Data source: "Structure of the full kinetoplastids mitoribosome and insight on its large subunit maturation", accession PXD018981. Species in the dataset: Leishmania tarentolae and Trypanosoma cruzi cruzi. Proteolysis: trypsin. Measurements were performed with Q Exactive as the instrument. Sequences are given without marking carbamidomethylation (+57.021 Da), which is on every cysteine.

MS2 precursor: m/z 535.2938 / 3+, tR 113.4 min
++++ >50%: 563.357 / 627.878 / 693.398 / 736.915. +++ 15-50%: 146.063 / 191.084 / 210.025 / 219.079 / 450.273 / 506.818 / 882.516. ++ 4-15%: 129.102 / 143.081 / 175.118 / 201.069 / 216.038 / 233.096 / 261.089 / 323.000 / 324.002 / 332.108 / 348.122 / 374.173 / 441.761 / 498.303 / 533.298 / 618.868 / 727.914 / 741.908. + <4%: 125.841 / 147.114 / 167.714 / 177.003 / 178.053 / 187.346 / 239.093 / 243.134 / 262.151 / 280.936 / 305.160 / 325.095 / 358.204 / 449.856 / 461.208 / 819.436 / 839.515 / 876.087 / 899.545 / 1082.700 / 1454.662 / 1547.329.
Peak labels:
175.118,y1+
191.084,a2+
201.069,b2-H2O+
219.079,b2+
233.096,int. ME-CO
243.134,int. EL
261.089,int. ME
262.151,y2+
332.108,b3-H2O+
348.122,int. SME
374.173,int. MEL
441.761,y8-NH3++
450.273,y8++
461.208,int. SMEL
498.303,y9-NH3++
506.818,y9++
533.298,y5+
563.357,y10++
618.868,y11-H2O++
627.878,y11++
693.398,y12++
727.914,y13-H2O++
736.915,y13++
882.516,y8-NH3+
899.545,y8+
Best match: MSMELLPLRTAVSR - 0.99
PTMs: none; Calculated monoisotopic mass: 1602.8586 Da; Precursor mass error: +0.6 ppm; Intensity explained: 76%; Cleavages seen: 9 of 13; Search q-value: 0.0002; Residues whose order the peaks leave open: P7-R9, T10-V12